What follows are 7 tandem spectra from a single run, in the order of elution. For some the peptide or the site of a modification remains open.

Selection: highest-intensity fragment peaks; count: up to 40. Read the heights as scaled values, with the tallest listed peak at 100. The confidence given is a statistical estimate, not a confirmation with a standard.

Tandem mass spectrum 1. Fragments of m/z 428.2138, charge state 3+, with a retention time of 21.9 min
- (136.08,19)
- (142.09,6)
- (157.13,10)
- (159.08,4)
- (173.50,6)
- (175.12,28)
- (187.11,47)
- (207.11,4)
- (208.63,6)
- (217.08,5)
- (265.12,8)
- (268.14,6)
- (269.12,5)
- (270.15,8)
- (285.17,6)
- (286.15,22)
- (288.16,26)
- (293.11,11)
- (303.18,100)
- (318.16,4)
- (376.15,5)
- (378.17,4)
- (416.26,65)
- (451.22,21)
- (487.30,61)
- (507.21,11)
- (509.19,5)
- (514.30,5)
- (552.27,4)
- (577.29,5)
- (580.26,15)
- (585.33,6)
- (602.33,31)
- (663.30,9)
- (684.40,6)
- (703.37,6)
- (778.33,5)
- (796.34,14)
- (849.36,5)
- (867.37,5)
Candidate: TK[Carboxymethyl]YETDAIQR - 75%
Fragment annotation: y1 = 175.12, y2 = 303.18, y3 = 416.26, y3++ = 208.63, y4 = 487.30, y5 = 602.33, y6 = 703.37, b2 = 288.16, b3 = 451.22, b4 = 580.26, b6 = 796.34, b7 = 867.37, y2-H2O = 285.17, y2-NH3 = 286.15, b2-H2O = 270.15, b5-H2O = 663.30, b6-H2O = 778.33, b7-H2O = 849.36, a4 = 552.27, internal TD = 217.08, internal YE-CO = 265.12, internal YE = 293.11, internal YETD = 509.19, imm(Y) = 136.08

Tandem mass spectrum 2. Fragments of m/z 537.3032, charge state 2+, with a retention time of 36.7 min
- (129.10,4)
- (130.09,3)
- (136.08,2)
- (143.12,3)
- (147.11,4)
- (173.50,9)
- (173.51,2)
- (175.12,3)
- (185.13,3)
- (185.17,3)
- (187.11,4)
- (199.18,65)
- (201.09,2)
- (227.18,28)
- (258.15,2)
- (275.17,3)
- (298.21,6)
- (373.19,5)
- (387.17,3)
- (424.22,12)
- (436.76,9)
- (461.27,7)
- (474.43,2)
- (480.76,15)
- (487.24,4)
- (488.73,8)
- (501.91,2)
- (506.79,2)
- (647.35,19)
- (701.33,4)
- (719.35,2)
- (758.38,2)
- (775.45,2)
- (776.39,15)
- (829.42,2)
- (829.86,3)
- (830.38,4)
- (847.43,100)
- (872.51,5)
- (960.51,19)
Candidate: ILAEWK[Carboxymethyl]QK - 75%
Fragment annotation: y1 = 147.11, y2 = 275.17, y3 = 461.27, y4 = 647.35, y5 = 776.39, y6 = 847.43, y6++ = 424.22, y7 = 960.51, y7++ = 480.76, b2 = 227.18, b3 = 298.21, y1-H2O = 129.10, y1-NH3 = 130.09, y2-NH3 = 258.15, y5-H2O = 758.38, y6-H2O = 829.42, a2 = 199.18, internal LA = 185.13, internal AE = 201.09, internal WK[Carboxymethyl] = 373.19, internal AEW = 387.17

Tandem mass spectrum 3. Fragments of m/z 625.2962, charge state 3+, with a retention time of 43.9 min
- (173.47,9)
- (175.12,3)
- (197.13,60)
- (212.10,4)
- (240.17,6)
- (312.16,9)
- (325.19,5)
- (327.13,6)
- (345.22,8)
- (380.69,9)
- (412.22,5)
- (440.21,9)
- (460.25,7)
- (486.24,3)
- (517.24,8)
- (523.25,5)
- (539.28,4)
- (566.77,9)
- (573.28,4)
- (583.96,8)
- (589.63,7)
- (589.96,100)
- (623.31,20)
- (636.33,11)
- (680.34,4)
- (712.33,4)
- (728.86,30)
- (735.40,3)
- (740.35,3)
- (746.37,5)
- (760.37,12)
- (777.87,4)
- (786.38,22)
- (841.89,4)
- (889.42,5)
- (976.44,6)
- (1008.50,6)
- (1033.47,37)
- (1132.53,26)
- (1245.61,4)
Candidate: [Acetyl]-IM[Oxidation]DPNIVGSEHYDVAR - 85%
PTMs: acetylation on the N-terminus and oxidation on M2 | Elemental formula: C80H124N22O28S
Fragment annotation: y1 = 175.12, y3 = 345.22, y4 = 460.25, y5 = 623.31, y6 = 760.37, y6++ = 380.69, y7 = 889.42, y8 = 976.44, y9 = 1033.47, y9++ = 517.24, y10 = 1132.53, y10++ = 566.77, y11 = 1245.61, y12++ = 680.34, y13++ = 728.86, y13+++ = 486.24, y14++ = 786.38, y14-NH3++ = 777.87, internal PN = 212.10, internal PNI = 325.19, internal DPN = 327.13, internal DPNI = 440.21

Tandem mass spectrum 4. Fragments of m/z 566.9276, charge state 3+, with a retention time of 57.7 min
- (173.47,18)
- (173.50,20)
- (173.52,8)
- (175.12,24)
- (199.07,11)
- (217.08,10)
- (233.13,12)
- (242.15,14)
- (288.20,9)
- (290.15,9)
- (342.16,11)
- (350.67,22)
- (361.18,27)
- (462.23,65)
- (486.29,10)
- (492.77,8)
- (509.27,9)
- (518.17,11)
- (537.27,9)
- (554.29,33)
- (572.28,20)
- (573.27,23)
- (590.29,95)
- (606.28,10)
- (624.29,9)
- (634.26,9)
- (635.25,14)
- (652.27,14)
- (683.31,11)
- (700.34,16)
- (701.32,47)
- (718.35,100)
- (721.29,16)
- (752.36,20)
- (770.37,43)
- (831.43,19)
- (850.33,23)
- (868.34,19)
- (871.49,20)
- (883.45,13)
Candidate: QLSS[Phospho]GVSEIQQTADR - 55%; QLS[Phospho]SGVSEIQQTADR - 45%
Positional isomers that this scan does not fully resolve.
Fragment annotation (first sequence): y1 = 175.12, y2 = 290.15, y3 = 361.18, y4 = 462.23, y5 = 590.29, y6 = 718.35, y7 = 831.43, b2 = 242.15, b6 = 652.27, b8 = 868.34, y5-H2O = 572.28, y5-NH3 = 573.27, y6-H2O = 700.34, y6-NH3 = 701.32, y6-H2O++ = 350.67, b6-H3PO4 = 554.29, b6-H2O = 634.26, b6-NH3 = 635.25, b7-H2O = 721.29, b8-H3PO4 = 770.37, b8-H2O = 850.33, b9-H3PO4 = 883.45, internal SE-H2O = 199.07, internal SE = 217.08

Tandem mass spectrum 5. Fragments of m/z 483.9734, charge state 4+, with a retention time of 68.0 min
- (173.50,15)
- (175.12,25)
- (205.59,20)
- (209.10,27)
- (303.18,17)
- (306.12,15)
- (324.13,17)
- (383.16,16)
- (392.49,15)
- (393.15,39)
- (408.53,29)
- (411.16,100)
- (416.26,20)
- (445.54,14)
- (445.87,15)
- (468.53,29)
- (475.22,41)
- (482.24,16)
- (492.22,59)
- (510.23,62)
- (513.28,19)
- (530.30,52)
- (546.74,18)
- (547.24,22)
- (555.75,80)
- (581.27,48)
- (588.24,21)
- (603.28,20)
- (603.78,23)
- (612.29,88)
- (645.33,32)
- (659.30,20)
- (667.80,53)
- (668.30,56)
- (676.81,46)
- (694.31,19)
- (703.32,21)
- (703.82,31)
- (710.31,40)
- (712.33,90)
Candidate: HADSVAELGEQIDNLQR with a calcium ion in place of two protons (+37.947 Da) (unlocalised) - 90%
Fragment annotation: y1 = 175.12, y2 = 303.18, y3 = 416.26, y4 = 530.30, y5 = 645.33, y9++ = 555.75, y10++ = 612.29, y11++ = 676.81, y12++ = 712.33, b2 = 209.10, b3 = 324.13, b4 = 411.16, b5 = 510.23, b6 = 581.27, b7 = 710.31, b11++ = 588.24, y4-NH3 = 513.28, y9-H2O++ = 546.74, y10-H2O++ = 603.28, y10-NH3++ = 603.78, y11-H2O++ = 667.80, y12-H2O++ = 703.32, b3-H2O = 306.12, b4-H2O = 393.15, b5-H2O = 492.22, a5 = 482.24, y9-H2O++ isotope = 547.24, y11-H2O++ isotope = 668.30, y12-H2O++ isotope = 703.82

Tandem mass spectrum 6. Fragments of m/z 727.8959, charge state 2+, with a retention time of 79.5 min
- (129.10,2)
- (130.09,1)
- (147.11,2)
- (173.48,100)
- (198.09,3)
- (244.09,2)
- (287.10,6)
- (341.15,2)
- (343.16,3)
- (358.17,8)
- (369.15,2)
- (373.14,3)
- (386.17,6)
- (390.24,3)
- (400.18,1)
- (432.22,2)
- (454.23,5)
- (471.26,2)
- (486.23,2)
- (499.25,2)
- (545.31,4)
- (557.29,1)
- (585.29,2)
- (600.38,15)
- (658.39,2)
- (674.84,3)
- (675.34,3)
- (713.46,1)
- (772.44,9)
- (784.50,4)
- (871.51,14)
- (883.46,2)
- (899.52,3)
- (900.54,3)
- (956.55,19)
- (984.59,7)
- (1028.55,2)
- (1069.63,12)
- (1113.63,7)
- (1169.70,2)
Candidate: GN[Deamidated]NVLGDAIPITAAK - 75%; GNN[Deamidated]VLGDAIPITAAK - 25%
Positional isomers that this scan does not fully resolve.
Fragment annotation (first sequence): y1 = 147.11, y4 = 390.24, y6 = 600.38, y7 = 713.46, y8 = 784.50, y9 = 899.52, y10 = 956.55, y11 = 1069.63, b3 = 287.10, b4 = 386.17, b5 = 499.25, y1-H2O = 129.10, y1-NH3 = 130.09, b4-NH3 = 369.15, a4 = 358.17, a5 = 471.26, internal GDA = 244.09

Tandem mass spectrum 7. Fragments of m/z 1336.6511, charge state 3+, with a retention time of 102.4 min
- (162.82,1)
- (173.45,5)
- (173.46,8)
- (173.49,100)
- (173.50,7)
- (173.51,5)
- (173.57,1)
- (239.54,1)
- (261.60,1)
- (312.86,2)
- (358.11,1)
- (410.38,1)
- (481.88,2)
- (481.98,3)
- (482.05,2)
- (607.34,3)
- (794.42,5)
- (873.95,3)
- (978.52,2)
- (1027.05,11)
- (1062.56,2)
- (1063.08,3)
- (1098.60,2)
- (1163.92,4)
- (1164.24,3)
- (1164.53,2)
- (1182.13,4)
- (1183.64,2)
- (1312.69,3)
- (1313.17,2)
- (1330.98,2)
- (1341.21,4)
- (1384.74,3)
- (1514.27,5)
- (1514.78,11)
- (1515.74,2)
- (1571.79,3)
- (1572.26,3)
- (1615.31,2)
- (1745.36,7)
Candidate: GPYSNPYSN[Deamidated]PYSGPYPAAAPPLSAPNYPTISRPLIC[Carboxymethyl]R - 55%
Fragment annotation: y10++ = 607.34, y13++ = 794.42, y17++ = 978.52, y18++ = 1027.05, y19++ = 1062.56, y22++ = 1182.13, y28++ = 1514.27, y29++ = 1571.79, y30++ = 1615.31, y32++ = 1745.36, y9-H2O = 1098.60, precursor-NH3+++ = 1330.98, y28++ isotope = 1514.78

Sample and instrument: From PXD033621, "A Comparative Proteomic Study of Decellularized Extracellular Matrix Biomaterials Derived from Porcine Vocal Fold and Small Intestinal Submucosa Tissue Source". Taxonomy: Sus scrofa. The sample: material: vocal fold; treatment: decellularized. Cleaved with trypsin. Measurements were performed with Orbitrap Fusion as the instrument.